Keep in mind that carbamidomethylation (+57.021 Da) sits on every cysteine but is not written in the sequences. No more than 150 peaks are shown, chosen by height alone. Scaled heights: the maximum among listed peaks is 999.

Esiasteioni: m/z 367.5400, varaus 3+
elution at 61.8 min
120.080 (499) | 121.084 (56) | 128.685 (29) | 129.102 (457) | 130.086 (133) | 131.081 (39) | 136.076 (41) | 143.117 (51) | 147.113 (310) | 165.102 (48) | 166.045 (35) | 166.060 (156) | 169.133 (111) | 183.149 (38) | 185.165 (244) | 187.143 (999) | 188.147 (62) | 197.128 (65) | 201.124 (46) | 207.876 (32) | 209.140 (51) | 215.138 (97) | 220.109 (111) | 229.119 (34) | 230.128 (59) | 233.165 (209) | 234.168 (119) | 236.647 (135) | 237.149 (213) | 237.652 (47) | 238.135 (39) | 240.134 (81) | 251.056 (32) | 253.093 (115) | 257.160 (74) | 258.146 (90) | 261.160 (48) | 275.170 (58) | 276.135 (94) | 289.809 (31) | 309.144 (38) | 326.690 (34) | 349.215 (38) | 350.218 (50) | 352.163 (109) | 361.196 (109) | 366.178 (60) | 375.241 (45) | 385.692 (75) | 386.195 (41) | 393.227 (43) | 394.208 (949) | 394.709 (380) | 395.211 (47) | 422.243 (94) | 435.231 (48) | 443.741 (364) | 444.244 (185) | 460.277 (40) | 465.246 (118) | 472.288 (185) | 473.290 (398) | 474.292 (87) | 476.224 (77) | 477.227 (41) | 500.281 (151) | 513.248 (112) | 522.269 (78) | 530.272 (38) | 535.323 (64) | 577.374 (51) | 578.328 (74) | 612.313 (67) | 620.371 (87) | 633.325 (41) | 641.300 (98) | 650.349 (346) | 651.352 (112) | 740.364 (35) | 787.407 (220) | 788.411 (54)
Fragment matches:
147.113 → y1
275.170 → y2
422.243 → y3
535.323 → y4
650.349 → y5
787.407 → y6
394.208 → y6++
443.741 → y7++
500.281 → y8++
215.138 → b2
129.102 → y1-H2O
130.086 → y1-NH3
257.160 → y2-H2O
258.146 → y2-NH3
633.325 → y5-NH3
385.692 → y6-NH3++
435.231 → y7-NH3++
197.128 → b2-H2O
187.143 → a2
201.124 → internal DL-CO
229.119 → internal DL
233.165 → internal LF-CO
253.093 → internal HD
261.160 → internal LF
276.135 → internal FQ
350.218 → internal LVH
352.163 → internal VHD
366.178 → internal HDL
465.246 → internal LVHD
513.248 → internal HDLF
120.080 → Imm-F
121.084 → Imm-F isotope
188.147 → a2 isotope
386.195 → y6-NH3++ isotope
394.709 → y6++ isotope
395.211 → y6++ 2nd isotope
444.244 → y7++ isotope
651.352 → y5 isotope
788.411 → y6 isotope
Best candidate: TLVHDLFQK
Assignment confidence: 99%
Mass error: -4.0 ppm
Bond coverage: 8 of 8
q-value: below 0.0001
Taxon: Cricetulus griseus

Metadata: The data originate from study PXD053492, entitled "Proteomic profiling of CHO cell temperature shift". The sample was prepared from Cricetulus griseus. Conditions of this sample: strain: CHO-K1 (monoclonal antibody producing); material: cells; medium: SFM-II; treatment: temperature shift to 31 °C. Proteins were digested with trypsin. The fragmentation method was HCD, and the measurements were made on Orbitrap Eclipse.